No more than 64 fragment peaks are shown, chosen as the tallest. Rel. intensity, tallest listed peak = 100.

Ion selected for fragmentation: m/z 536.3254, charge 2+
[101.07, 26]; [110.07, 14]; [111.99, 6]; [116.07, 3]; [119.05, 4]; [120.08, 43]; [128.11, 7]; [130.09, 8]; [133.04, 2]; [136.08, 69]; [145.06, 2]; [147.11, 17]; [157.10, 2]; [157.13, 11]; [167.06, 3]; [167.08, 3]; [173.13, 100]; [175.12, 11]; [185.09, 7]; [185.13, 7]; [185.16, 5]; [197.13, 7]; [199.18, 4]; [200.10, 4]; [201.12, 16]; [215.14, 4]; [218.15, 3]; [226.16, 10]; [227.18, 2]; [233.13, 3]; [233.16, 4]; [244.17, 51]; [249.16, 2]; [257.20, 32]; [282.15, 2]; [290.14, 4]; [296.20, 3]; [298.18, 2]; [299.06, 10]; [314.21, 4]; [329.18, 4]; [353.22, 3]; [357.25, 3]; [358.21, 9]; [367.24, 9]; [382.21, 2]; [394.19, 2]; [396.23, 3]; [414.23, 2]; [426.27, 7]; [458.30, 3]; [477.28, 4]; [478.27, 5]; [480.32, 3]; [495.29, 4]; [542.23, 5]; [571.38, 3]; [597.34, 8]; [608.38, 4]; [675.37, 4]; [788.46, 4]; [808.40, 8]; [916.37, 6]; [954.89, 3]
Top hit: AIVLSQLEAK
Confidence: very likely
Next best: none
Elemental formula: C48H86N12O15
Error: +2.5 ppm
Intensity explained: 16%
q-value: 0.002
From protein: Flagellar motor switch protein FliG (TPE_2792, S6A9B1)
Protein positions: 149-158
Observed mass: 1070.636 Da
Order taken from the database: A1-I2, S5-E8
Peak annotations:
- imm Q, 101.07
- y1, 147.11
- y2-NH3, 201.12
- a2, 157.13
- y1-NH3, 130.09
- b2, 185.13
- y3-H2O, 329.18
- y6, 675.37
- y7, 788.46
- y2, 218.15

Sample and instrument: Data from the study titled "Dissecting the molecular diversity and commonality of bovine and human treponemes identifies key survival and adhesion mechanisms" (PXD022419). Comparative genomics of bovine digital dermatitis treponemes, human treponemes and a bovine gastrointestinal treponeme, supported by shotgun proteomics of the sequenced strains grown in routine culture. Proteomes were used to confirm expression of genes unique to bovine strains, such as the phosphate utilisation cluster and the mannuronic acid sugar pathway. The sample: organism: Treponema pedis; material: cell pellet. Proteolysis: trypsin. The instrument in this experiment was Q Exactive.